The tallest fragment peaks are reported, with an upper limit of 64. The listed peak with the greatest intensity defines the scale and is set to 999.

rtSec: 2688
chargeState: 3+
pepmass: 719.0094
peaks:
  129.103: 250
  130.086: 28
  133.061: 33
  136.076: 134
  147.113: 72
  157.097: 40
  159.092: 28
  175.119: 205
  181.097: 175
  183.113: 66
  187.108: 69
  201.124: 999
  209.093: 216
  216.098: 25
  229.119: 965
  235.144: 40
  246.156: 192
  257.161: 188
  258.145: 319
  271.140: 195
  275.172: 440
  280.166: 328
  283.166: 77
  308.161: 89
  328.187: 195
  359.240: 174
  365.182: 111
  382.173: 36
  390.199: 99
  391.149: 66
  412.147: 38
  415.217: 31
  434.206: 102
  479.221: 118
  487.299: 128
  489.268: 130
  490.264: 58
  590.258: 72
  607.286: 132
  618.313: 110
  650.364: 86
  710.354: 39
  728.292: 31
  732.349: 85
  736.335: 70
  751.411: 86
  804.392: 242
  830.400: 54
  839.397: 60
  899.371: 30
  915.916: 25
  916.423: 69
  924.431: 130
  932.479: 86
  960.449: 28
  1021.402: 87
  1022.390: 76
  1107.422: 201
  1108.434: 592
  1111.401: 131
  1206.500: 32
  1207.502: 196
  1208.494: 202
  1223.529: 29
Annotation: 129.103 y1-H2O, 130.086 y1-NH3, 147.113 y1, 159.092 immonium W, 181.097 a2, 209.093 b2, 257.161 y2-H2O, 258.145 y2-NH3, 271.140 int VGN, 275.172 y2, 280.166 a3, 308.161 b3, 365.182 b4, 390.199 y3, 479.221 b5, 489.268 y4, 590.258 b6-NH3, 607.286 b6, 618.313 y5, 710.354 y11(2+), 736.335 b7, 804.392 y6, 915.916 y15-NH3(2+), 924.431 y15(2+), 932.479 y7, 1206.500 b11-NH3, 1223.529 b11
Assignment: (pyro)-QPVGNQEMENLKWEVDQK
How sure: almost certain
Not ruled out: none
Chemical formula: C93H143N25O32S
Backbone bonds with an ion: 13 of 17
Neutral mass: 2154.006 Da
Order taken from the database: Q1-P2, M8-L11

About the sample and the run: The sample originates from Homo sapiens. The digesting enzyme was trypsin. Precursor fragmentation: HCD.